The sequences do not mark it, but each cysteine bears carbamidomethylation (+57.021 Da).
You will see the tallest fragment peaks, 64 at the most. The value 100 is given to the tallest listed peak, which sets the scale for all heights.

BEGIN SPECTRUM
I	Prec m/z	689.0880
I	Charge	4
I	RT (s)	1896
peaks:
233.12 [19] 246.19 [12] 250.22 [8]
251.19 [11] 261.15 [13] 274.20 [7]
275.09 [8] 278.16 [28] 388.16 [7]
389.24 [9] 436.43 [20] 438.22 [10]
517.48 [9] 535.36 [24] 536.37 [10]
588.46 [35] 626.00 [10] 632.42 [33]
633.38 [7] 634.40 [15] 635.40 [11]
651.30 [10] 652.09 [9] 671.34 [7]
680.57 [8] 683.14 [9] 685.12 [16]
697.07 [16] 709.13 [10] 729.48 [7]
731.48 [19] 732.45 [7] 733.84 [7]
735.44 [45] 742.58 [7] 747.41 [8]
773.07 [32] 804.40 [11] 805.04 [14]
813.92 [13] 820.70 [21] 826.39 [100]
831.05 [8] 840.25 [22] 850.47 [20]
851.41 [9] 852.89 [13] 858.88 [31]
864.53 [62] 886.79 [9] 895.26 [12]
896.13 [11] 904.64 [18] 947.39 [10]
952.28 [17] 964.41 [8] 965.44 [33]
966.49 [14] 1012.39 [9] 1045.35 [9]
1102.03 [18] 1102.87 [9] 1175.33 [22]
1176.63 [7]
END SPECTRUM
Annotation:
- 535.36: y5
- 634.40: y6 +V
- 735.44: y7 +T
- 850.47: y8 +D
- 965.44: y9 +N(deam)
- 588.46: y11++ +PL
- 831.05: y15++
- 1045.35: y18++ +WLE
- 1102.03: y19++ +N
- 773.07: y20+++ +L
- 864.53: y22+++ +NC
- 438.22: b3 +YNC
- 964.41: b7
- 250.22: a2
- 261.15: b2-NH3 or y2-NH3
- 278.16: y2 or b2
- 826.39: y21+++ or b21+++
- 895.26: b14++ or y16++
- 947.39: b7-NH3 or y9-H2O
- 952.28: y17++ or b15++
- 536.37: y5 isotope
- 966.49: y9 isotope
Interpretation: YNCLNWLEKNKDPLN(deam)DTVVSAMK
Confidence in the match: highly likely, 95%
Could also be: none close
PTMs: deamidation on N15 | Calculated mass: 2752.3200 Da | Precursor error: +1.0 ppm | Intensity explained: 50% | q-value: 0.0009 | Source protein: Myosin-4 (unc-54, P02566) | Organism: Caenorhabditis elegans | Stretches of unproven order: N2-C3, W6-L7, K9-D12, P13-L14, V19-K23

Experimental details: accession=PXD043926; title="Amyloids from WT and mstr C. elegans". The sample was prepared from Caenorhabditis elegans. The sample: strain: N2; genotype: wild type; material: whole worms; time: young adult; extract: amyloid enrichment (water-recovered, NaCl-precipitated insoluble fraction). Digestion protease: trypsin. The mass spectrometer used was Orbitrap Fusion Lumos, with HCD as the fragmentation method. Fragment masses are of low resolution, good to about 0.5 m/z.